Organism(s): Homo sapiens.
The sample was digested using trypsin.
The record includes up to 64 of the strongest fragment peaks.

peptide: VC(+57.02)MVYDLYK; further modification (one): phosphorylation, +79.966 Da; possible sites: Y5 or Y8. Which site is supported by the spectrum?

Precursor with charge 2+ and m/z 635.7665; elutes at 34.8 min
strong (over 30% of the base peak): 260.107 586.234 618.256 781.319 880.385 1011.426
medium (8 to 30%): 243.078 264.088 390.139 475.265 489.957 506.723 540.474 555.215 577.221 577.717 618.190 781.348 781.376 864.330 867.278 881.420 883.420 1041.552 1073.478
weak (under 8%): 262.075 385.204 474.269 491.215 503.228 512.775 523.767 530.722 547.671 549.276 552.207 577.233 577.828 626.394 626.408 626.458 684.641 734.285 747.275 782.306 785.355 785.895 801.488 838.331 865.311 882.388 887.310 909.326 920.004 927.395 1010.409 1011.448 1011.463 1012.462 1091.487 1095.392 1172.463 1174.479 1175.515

The answer is Y8, corresponding to VC(+57.02)MVYDLY(+79.97)K. Placement on Y8 fits y(2) at 390.139, y(3) at 503.228 and y(4) at 618.256; placement on Y5 does not.

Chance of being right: 99%
Peak identities:
260.107 b(2)
390.139 y(2)
503.228 y(3)
577.221 y(8)-18^2
577.717 y(8)-17^2
586.234 y(8)^2
618.256 y(4)
781.319 y(5)
880.385 y(6)
1011.426 y(7)